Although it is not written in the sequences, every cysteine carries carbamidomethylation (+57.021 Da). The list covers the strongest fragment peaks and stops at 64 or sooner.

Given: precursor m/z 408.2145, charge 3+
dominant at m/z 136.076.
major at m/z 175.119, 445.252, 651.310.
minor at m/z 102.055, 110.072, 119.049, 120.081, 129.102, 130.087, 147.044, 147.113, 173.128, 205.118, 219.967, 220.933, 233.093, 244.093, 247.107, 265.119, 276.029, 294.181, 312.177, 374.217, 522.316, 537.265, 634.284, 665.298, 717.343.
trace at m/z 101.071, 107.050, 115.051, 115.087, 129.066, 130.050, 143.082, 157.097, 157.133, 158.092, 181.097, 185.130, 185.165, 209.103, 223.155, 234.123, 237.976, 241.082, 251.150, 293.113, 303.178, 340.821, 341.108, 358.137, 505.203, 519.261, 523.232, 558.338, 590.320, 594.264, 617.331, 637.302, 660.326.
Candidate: GGEAHAAALAAQR
Confidence in the match: very strong
PTMs: none | Chemical formula: C50H83N19O17 | Calculated monoisotopic mass: 1221.6214 Da | Backbone bonds with an ion: 9 of 12 | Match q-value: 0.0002 | Residues the ladder does not order: A4-A6
Annotation:
175.12  y1+
303.18  y2+
374.22  y3+
445.25  y4+
558.34  y5+
115.05  b2+
244.09  b3+
523.23  b6+
594.26  b7+
665.30  b8+
158.09  y1-NH3+
637.30  a8+
101.07  imm Q
102.06  imm E
110.07  imm H

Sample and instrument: Digestion of the proteins employed trypsin. Instrument used: Orbitrap Fusion. Charge deconvolution was applied to those fragments whose charge was readable.